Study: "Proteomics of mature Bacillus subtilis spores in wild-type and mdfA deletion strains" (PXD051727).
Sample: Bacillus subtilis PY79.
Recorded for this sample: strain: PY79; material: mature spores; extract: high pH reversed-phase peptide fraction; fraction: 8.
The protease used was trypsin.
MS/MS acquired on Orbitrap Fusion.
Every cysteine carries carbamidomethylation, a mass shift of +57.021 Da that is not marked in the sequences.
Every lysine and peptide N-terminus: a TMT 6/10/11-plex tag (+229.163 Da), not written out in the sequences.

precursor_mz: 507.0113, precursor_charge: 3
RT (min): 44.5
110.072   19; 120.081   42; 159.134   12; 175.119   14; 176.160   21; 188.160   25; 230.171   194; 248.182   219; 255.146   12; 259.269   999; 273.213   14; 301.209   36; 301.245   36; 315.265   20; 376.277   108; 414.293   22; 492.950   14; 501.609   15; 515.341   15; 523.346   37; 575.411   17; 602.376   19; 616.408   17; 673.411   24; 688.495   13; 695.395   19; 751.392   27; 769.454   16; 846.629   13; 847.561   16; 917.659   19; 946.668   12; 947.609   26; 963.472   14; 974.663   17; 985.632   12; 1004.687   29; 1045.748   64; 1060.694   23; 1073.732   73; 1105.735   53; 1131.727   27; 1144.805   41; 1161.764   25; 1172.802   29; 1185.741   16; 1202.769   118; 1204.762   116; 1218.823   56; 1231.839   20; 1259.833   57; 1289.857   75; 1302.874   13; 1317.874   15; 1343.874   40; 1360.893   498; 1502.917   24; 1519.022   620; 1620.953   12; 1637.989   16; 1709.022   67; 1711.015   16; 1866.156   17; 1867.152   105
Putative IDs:
  ALTSALKK, 90%
Mods: only the fixed ones
Chemical formula: C61[13C]12H130N13[15N]3O17
Cleavages seen: 6 of 7
Species: Bacillus subtilis
Labelled peaks: 376.277 (y(1)) | 846.629 (y(3)) | 917.659 (y(4)) | 1004.687 (y(5)) | 1105.735 (y(6)) | 1218.823 (y(7)) | 301.209 (b(1)) | 414.293 (b(2)) | 515.341 (b(3)) | 602.376 (b(4)) | 673.411 (b(5)) | 273.213 (a(1)) | 1519.022 (parent) | 230.171 (whole tag)